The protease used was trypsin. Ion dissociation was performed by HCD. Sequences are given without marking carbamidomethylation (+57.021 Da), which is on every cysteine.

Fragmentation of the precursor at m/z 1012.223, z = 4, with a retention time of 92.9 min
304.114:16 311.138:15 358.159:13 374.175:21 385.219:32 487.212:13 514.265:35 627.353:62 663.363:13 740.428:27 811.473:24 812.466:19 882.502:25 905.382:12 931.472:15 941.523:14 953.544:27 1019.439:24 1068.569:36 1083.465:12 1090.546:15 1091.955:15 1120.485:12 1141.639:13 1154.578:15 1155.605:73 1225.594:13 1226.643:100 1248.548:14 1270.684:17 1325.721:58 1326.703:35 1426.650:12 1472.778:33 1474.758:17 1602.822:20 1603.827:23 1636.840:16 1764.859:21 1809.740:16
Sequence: MEISDSTTAVRPFDSDDWEVEYFVASDAAAIIEHTK 90%
Cleavages seen: 15 of 35 | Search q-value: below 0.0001 | Observed mass: 4044.863 Da | Residues whose order the peaks leave open: M1-I3, S4-E19, E21-Y22, H34-K36
Peak labels: int DST 304.114 | int YF 311.138 | int EVE 358.159 | b3 374.175 | y3 385.219 | y4 514.265 | y5 627.353 | y13++ 663.363 | y6 740.428 | y7 811.473 | y8 882.502 | y9 953.544 | y10 1068.569 | b19-NH3++ 1083.465 | b19++ 1091.955 | y11 1155.605 | y12 1226.643 | y13 1325.721 | y14 1472.778 | y16 1764.859